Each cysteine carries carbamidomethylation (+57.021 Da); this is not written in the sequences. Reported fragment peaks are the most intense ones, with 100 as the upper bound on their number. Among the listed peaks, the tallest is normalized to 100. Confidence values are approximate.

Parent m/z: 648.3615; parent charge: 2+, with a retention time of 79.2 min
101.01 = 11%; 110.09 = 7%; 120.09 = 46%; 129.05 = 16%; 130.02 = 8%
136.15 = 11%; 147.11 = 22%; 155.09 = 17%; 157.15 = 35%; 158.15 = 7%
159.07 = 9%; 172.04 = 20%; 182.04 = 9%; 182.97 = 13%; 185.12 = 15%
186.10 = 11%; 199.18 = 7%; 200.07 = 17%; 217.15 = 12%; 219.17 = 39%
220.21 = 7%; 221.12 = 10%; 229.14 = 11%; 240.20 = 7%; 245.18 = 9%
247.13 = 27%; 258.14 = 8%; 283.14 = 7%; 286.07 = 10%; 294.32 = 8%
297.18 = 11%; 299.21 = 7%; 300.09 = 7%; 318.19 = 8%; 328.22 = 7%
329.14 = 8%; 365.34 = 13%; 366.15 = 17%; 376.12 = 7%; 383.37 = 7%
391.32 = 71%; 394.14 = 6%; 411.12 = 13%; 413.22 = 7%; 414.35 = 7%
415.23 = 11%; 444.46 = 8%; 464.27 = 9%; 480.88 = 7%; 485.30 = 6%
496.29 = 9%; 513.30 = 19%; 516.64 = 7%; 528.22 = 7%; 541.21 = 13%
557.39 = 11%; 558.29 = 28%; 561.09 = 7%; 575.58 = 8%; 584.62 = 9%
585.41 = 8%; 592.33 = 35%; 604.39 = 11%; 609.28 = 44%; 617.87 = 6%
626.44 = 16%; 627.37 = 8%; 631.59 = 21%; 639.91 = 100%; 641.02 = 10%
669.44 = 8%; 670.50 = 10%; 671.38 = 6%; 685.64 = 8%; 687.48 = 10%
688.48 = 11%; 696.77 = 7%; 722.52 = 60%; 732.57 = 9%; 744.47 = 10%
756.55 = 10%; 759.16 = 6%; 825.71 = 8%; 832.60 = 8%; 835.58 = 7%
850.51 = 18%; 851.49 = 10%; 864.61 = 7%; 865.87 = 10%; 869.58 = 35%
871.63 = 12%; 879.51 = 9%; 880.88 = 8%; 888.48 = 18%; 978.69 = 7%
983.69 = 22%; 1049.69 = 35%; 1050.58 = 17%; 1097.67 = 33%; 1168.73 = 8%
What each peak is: y1-H2O (129.05), y1 (147.11), W immonium (159.07), y2-H2O (200.07), a2 (219.17), b2-H2O (229.14), b2 (247.13), b3 (318.19), y3 (365.34), y4 (464.27), b7 or y7-H2O (832.60), y7 (850.51), y7 13C (851.49), y8 (978.69), y9 (1049.69), y9 13C (1050.58)
Best match: FVAQTVWVFAK (98%)
PTMs: none | Elemental formula: C65H94N14O14 | Theoretical neutral mass: 1294.7074 Da | Error: +0.8 ppm | Bonds covered: 6 of 10 | Protein match: Uncharacterized protein (TGME49_249690, A0A125YS66) | Species: Toxoplasma gondii | Precursor neutral mass: 1294.708 Da

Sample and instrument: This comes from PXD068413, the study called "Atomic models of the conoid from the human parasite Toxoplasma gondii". The material is from Toxoplasma gondii. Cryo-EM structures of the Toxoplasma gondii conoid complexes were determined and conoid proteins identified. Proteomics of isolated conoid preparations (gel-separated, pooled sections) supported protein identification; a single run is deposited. Protease used: trypsin. Data were collected on Orbitrap Eclipse. Fragments were measured at unit resolution, so match them within 0.5 m/z.